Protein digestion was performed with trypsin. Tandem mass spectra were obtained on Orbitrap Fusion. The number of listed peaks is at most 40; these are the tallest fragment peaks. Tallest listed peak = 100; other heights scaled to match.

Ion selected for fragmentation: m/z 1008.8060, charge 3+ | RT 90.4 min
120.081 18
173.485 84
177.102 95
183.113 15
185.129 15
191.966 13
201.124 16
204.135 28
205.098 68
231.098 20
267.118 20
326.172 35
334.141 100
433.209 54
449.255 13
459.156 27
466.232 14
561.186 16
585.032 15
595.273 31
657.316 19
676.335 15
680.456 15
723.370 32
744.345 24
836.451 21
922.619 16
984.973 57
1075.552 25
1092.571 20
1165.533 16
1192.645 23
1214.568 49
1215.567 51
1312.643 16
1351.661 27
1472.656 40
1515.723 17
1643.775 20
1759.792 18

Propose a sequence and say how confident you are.
GFEVVYMTEPIDEYC[+57.0215]VQQLKEFDGK (prob. 99%)

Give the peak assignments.
120.081 → immonium F
177.102 → a2+
204.135 → y2+
205.098 → b2+
231.098 → int(TE)
326.172 → int(PID)
334.141 → b3+
433.209 → b4+
466.232 → y4+
595.273 → y5+
676.335 → y11++
723.370 → y6+
836.451 → y7+
984.973 → y16++
1075.552 → y9-NH3+
1092.571 → y9+
1165.533 → y19++
1215.567 → b20++
1351.661 → y11+
1643.775 → y13+

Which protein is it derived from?
Heat shock protein HSP 90-beta (HSP90AB1, P08238), residues 507 to 531 (shared; other genes: 1).

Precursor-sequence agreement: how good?
With a calculated m/z of 1008.8050, the error comes to +1.0 ppm.